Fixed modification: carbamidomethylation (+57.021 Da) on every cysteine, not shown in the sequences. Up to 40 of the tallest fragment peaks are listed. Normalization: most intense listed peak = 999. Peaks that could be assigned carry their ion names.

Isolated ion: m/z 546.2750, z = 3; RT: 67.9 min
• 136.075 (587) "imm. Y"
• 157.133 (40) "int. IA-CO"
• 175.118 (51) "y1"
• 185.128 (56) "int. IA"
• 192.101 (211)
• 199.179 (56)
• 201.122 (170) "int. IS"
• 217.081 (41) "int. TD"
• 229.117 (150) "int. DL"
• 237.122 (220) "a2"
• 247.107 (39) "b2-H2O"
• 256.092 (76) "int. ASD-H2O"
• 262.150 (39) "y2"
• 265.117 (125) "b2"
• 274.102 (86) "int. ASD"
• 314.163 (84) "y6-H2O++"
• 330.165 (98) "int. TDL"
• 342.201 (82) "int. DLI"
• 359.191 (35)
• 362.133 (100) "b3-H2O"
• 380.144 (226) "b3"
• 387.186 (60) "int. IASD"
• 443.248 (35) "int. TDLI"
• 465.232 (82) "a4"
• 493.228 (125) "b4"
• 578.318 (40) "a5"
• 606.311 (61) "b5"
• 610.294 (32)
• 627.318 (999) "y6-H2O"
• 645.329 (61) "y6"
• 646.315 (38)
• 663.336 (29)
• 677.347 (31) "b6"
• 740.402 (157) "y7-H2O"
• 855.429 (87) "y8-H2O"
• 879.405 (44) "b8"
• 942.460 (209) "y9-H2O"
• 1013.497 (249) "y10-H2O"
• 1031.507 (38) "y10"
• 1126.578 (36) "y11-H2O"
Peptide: YTDLIASDIST[Dehydrated]NVSR - 0.30 or YTDLIASDIS[Dehydrated]TNVSR - 0.20 or YTDLIASD[Dehydrated]ISTNVSR - 0.15 or YTDLIAS[Dehydrated]DISTNVSR - 0.15
Neutral mass: 1635.803 Da

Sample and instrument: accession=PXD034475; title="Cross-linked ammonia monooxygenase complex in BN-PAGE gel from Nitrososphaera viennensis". Source species: Nitrososphaera viennensis EN76. Membranes from ultracentrifugation, DDM extraction, BN-PAGE; AMO band cut and cross-linked in-gel with DSSO, trypsin digestion; nano-LC (UltiMate 3000 RSLC) on Q Exactive HF-X, with or without FAIMS at CV -40/-55/-70 V. Conditions of this sample: strain: EN76; material: membrane protein complex (ammonia monooxygenase band); treatment: DSSO cross-linking; medium: freshwater medium with ammonium chloride and pyruvate, continuous culture; extract: DDM membrane extract, BN-PAGE band 7. The peptides result from digestion with trypsin. The experiment used HCD for fragmentation.